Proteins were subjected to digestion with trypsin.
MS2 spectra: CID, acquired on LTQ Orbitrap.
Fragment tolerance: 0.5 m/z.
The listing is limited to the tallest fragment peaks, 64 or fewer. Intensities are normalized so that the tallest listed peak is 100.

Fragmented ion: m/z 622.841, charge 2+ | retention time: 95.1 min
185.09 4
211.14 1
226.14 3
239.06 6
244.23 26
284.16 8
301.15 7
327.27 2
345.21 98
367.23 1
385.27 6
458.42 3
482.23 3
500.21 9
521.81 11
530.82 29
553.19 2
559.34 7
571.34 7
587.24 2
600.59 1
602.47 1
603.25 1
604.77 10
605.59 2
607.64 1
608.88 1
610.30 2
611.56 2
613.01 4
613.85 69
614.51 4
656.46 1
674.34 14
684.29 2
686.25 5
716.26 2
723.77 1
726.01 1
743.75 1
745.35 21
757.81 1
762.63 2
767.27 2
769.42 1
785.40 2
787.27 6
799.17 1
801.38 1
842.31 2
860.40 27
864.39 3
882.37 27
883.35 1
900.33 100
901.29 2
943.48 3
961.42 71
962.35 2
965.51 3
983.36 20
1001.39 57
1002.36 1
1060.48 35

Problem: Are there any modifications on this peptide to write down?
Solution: No, there is none to report.

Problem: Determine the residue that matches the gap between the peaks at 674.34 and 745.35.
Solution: With a residue mass of 71.04, alanine (A) matches the gap of 71.01.

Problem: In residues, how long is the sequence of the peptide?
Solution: A total of 12 residues.

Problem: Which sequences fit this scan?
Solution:
  ALVTDADTLTPK	high, 99%

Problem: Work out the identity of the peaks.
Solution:
mz,ion
244.23,y2
345.21,y3
458.42,y4
559.34,y5
674.34,y6
745.35,y7
860.40,y8
961.42,y9
1060.48,y10
530.82,y10 2+
185.09,b2
284.16,b3
385.27,b4
500.21,b5
571.34,b6
686.25,b7
787.27,b8
900.33,b9
1001.39,b10
226.14,y2-H2O
943.48,y9-H2O
521.81,y10-H2O 2+
482.23,b5-H2O
553.19,b6-H2O
882.37,b9-H2O
983.36,b10-H2O
613.85,parent-H2O 2+
883.35,b9-H2O M+1
901.29,b9 M+1
962.35,y9 M+1
1002.36,b10 M+1

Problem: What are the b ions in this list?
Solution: b2, b3, b4, b5, b6, b7, b8, b9 and b10.

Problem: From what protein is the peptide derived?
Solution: Disease resistance response protein Pi176 (P13239, Pisum sativum), residues 22 to 33; it is shared, with other genes numbering 3.

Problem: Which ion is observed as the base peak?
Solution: m/z: 900.33 | Ion: b9 | Description: the first 9 residues (ALVTDADTL), charge 1+